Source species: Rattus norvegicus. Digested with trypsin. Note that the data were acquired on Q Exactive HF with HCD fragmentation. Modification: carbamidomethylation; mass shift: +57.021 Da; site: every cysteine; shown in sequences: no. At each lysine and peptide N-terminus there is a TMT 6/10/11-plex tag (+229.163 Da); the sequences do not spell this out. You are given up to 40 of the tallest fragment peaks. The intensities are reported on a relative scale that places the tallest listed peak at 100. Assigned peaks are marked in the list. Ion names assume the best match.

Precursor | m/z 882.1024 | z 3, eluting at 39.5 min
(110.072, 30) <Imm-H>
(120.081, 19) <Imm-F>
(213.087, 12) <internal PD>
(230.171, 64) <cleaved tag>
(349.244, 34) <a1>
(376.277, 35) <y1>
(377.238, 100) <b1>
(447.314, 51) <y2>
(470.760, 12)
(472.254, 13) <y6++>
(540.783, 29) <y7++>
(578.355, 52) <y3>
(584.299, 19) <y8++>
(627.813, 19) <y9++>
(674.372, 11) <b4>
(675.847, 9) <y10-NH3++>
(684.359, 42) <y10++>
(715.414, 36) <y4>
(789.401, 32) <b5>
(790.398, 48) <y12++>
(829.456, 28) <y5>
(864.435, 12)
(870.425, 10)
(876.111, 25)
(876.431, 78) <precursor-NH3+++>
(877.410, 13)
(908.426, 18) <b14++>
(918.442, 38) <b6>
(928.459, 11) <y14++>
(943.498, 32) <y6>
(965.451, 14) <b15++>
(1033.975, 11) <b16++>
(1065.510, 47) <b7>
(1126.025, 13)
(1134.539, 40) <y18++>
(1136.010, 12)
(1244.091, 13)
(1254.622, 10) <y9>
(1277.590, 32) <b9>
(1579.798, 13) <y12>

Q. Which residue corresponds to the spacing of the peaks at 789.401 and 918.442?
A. Peak-to-peak difference 129.041; matches glutamate (E), residue mass 129.043.

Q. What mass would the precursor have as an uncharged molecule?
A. The value is 2643.285 Da, the product of (m/z − 1.00728) and 3.

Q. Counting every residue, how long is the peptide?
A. Number of residues: 19.

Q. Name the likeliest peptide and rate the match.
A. FPAEDEFPDLSSHNNHMAK (99%)

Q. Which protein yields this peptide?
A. Creatine kinase B-type (Ckb, P07335), residues 14 to 32.

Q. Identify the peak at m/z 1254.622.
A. m/z 1254.622: y9, the last 9 residues (SSHNNHMAK), charge 1+.

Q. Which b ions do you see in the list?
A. b1, b4, b5, b6, b7, b9, b14, b15 and b16.

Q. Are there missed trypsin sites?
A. No missed cleavages.